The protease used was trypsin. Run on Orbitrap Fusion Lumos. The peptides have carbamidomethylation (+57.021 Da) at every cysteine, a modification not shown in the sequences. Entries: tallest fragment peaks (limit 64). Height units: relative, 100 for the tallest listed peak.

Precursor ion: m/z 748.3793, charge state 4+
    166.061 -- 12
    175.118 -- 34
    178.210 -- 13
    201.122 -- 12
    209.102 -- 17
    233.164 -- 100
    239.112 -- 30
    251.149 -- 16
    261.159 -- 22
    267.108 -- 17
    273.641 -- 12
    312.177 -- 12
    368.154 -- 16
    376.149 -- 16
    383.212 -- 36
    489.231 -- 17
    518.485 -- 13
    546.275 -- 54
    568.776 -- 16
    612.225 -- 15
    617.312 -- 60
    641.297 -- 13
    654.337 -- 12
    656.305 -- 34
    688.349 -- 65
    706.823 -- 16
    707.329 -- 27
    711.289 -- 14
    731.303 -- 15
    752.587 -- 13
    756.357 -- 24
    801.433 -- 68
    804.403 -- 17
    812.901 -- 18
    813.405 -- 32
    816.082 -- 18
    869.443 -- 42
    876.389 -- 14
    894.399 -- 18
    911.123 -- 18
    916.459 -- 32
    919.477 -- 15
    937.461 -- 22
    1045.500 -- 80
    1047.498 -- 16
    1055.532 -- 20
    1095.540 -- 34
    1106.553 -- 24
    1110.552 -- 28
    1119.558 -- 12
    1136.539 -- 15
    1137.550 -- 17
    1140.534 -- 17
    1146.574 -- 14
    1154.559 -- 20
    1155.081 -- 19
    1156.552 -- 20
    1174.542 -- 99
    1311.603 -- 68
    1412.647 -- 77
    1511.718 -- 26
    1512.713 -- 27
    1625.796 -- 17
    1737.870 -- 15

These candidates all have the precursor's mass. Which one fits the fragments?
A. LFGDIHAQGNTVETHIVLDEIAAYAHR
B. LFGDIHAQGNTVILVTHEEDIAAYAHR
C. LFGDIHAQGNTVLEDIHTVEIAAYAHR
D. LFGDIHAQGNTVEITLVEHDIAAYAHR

Answer: B

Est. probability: 0.99
Peak assignments: 233.164: a(2) | 1174.542: y(10) | 1045.500: y(9) | 1412.647: y(12) | 801.433: y(7) | 1311.603: y(11) | 688.349: y(6) | 617.312: y(5) | 546.275: y(4) | 869.443: y(15) 2+ | 383.212: y(3) | 656.305: y(11) 2+ | 1095.540: b(20) 2+ | 175.118: y(1) | 813.405: y(14) 2+ M+1 | 916.459: y(8) | 239.112: int. TH | 1110.552: y(20)-NH3 2+ | 1512.713: y(13) M+1 | 707.329: y(12) 2+ M+1 | 1511.718: y(13) | 756.357: y(13) 2+ | 261.159: b(2) | 1154.559: b(11) | 812.901: y(14) 2+ | 209.102: int. HA | 1137.550: b(11)-H2O M+1 | 267.108: int. HE | 706.823: y(12) 2+ | 251.149: int. IH | 568.776: b(11)-H2O 2+ | 368.154: int. THE | 1136.539: b(11)-H2O | 1737.870: y(15) | 273.641: y(4) 2+ | 312.177: y(2) | 201.122: int. TV